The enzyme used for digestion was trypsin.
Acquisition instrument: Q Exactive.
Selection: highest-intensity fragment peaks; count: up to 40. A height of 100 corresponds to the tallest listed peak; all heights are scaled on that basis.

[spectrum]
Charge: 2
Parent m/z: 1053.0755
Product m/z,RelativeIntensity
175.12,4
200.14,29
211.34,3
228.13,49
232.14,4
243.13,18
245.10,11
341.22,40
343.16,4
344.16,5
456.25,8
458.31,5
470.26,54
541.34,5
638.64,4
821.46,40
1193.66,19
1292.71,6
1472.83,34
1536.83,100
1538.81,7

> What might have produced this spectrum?
NLIEVPM(ox)VGTTIPHEIIGR - 99%

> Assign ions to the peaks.
175.12 -> y1 | 232.14 -> y2 | 458.31 -> y4 | 821.46 -> y7 | 1193.66 -> y11 | 1292.71 -> y12 | 1536.83 -> y14 | 228.13 -> b2 | 341.22 -> b3 | 470.26 -> b4 | 200.14 -> a2 | 243.13 -> internal-IE | 245.10 -> internal-PM(ox) | 344.16 -> internal-VPM(ox)

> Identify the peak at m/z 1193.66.
The identity of the m/z 1193.66 peak is y11: the last 11 residues (GTTIPHEIIGR), charge 1+.

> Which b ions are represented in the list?
b2, b3 and b4.

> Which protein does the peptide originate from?
Small ribosomal subunit protein uS5 (rpsE, P21467), residues 70 to 88.

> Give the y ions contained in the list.
y1, y2, y4, y7, y11, y12 and y14.